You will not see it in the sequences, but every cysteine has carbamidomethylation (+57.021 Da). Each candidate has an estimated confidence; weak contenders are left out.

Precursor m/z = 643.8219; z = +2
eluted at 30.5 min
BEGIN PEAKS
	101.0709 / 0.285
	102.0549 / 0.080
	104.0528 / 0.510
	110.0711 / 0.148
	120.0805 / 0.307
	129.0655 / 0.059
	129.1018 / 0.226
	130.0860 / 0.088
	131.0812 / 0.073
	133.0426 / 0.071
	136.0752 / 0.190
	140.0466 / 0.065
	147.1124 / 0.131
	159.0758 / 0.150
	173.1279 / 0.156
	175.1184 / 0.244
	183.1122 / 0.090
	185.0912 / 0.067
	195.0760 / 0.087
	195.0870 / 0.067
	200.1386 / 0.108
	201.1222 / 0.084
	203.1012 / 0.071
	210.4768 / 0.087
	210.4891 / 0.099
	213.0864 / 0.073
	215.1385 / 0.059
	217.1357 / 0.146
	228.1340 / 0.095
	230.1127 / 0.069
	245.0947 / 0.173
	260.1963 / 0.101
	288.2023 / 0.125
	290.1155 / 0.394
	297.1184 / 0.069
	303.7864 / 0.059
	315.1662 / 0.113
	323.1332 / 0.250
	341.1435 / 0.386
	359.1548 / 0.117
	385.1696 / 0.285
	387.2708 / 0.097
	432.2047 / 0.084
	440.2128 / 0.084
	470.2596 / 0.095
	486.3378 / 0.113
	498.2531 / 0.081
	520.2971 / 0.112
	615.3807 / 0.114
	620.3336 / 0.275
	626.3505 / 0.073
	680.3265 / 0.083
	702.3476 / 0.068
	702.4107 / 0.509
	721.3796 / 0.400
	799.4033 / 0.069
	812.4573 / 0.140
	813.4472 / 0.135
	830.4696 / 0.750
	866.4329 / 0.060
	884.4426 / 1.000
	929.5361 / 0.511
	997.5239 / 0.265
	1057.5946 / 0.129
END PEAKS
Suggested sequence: SAMIYTGSTTVR
Posterior probability: 0.99
Modified residues: none | Calculated monoisotopic mass: 1285.6336 Da | Error: -3.4 ppm | Share of listed intensity explained: 32% | Backbone bonds with an ion: 6 of 11 | Source protein: Uncharacterized protein LOC116307616 (LOC116307616, A0A6P8JA98) | Measured neutral mass: 1285.629 Da | Order not shown by the fragments: S1-A2, G7-V11
Fragment assignments: Imm-M (104.0528) | a2 (131.0812) | Imm-Y (136.0752) | b2 (159.0758) | y1 (175.1184) | b3 (290.1155) | y6 (620.3336) | y7 (721.3796) | y8-H2O (866.4329) | y8 (884.4426) | y9 (997.5239)
Apparently also in the isolation window: ETQVQSEVVLR (2+), giving y2 (288.2023) | b3 (359.1548) | y3 (387.2708) | y4 (486.3378) | y5 (615.3807) | y6 (702.4107) | y7 (830.4696) | y8 (929.5361) | y9 (1057.5946)

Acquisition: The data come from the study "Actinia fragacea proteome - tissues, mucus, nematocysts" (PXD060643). In terms of species, the sample is from Actinia fragacea. The sample: extract: SDT buffer protein extract, trypsin digest. Digestion was done with trypsin. Precursors were fragmented using HCD; instrument: Q Exactive HF.